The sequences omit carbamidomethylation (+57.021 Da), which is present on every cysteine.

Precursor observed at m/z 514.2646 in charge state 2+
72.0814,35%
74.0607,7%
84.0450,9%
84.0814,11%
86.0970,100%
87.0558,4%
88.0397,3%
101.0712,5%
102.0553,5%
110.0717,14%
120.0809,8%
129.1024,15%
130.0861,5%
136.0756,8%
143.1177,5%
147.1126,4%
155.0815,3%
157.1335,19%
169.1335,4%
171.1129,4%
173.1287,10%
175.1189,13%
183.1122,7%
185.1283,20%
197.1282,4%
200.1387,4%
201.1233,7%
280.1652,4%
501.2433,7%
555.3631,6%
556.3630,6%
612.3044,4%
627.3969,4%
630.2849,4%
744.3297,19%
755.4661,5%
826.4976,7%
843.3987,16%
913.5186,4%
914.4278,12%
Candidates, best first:
- IAVNEYYR, probability 99%
Modifications: none
Molecular formula: C47H70N12O14
Mass error: +1.2 ppm
Intensity explained: 65%
Bonds covered: 6 of 7
Protein: Signal peptidase (TGGT1_214090, S7W5I3)
Protein's organism: Toxoplasma gondii
Stretches of unproven order: none
Annotated peaks: 72.0814 [V immonium] | 84.0450 [E-H2O immonium] | 86.0970 [L/I immonium] | 87.0558 [N immonium] | 102.0553 [E immonium] | 136.0756 [Y immonium] | 143.1177 [internal AV-CO] | 157.1335 [a2] | 171.1129 [internal AV] | 175.1189 [y1] | 185.1283 [b2] | 501.2433 [y3] | 630.2849 [y4] | 744.3297 [y5] | 843.3987 [y6] | 914.4278 [y7]

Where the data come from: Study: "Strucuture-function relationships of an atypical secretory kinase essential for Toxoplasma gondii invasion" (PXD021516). Taxonomy: Toxoplasma gondii GT1. Enzyme used for proteolysis: trypsin. The instrument used was Q Exactive Plus.